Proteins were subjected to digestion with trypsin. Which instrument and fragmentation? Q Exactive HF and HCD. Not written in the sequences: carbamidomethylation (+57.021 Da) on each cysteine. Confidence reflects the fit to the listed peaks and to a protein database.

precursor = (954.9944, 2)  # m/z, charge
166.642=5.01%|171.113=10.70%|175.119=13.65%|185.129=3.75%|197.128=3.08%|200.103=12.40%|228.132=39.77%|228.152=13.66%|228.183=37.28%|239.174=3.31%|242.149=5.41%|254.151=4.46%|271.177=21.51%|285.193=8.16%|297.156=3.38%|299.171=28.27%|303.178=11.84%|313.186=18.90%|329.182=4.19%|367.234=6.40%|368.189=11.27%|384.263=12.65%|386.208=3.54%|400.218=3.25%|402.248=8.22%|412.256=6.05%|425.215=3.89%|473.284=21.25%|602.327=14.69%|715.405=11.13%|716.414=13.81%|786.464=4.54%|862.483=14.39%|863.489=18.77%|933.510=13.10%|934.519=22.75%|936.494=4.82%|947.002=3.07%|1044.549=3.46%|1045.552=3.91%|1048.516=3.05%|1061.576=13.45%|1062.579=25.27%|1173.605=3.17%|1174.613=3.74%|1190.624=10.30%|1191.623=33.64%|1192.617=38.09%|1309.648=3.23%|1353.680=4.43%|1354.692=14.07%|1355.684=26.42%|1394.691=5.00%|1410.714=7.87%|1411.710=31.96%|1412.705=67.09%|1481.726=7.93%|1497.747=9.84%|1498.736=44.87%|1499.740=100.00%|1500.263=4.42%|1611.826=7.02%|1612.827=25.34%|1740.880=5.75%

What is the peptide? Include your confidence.
VAGALSGYEQAFLEAVQR - very strong

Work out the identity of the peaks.
171.113 = b2+; 175.119 = y1+; 200.103 = int AGA; 228.132 = b3+; 242.149 = int GAL; 271.177 = a4+; 299.171 = b4+; 303.178 = y2+; 313.186 = int AGAL; 329.182 = int GALS; 384.263 = a5+; 402.248 = y3+; 412.256 = b5+; 473.284 = y4+; 602.327 = y5+; 715.405 = y6+; 862.483 = y7+; 933.510 = y8+; 1044.549 = y9-NH3+; 1045.552 = y9-NH3+ isotope; 1061.576 = y9+; 1173.605 = y10-NH3+; 1174.613 = y10-NH3+ isotope; 1190.624 = y10+; 1353.680 = y11+; 1410.714 = y12+; 1497.747 = y13+

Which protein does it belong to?
Muellerian-inhibiting factor (AMH, A0A3Q2I882), residues 82 to 99 (shared; other genes: 1).

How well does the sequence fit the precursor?
Theoretical m/z = 954.9943, thus error = +0.1 ppm.

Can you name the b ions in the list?
b2, b3, b4 and b5.